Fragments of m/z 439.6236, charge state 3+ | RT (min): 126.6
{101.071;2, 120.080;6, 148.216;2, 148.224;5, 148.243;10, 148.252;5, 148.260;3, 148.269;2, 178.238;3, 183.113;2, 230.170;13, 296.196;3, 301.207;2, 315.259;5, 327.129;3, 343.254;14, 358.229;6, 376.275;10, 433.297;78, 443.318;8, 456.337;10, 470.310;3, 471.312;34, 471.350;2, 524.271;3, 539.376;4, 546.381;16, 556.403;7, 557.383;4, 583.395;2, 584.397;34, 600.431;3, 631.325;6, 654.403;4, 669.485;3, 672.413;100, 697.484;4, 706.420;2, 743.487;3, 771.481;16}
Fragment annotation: y1 +K(tmt) = 376.275 | y2 +G = 433.297 | y3 +I = 546.381 | b1 +(tmt)-L = 343.254 | b2 +L = 456.337 | b3 +T = 557.383 | b4 +D = 672.413 | b5 +V = 771.481 | b3-H2O = 539.376 | b4-H2O = 654.403 | a1 = 315.259 | a5 = 743.487 | intact tag = 230.170
Likeliest peptide: (tmt)-LLTDVIGK(tmt), probability 99%
Calculated mass: 1315.8481 Da | Precursor mass error: +0.7 ppm | Cleavages seen: 7 of 7 | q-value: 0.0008 | Source protein: 2-amino-3-carboxymuconate-6-semialdehyde decarboxylase (ACMSD, A0ABI7Y5Y0) | Location: 276-283 | Organism: Felis catus | Order not shown by the fragments: none

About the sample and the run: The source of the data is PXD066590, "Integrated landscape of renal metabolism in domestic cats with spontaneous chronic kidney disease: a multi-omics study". Origin (species): Felis catus. Sample details: material: kidney medulla. Cleaved with trypsin. These spectra were measured on Orbitrap Fusion Lumos.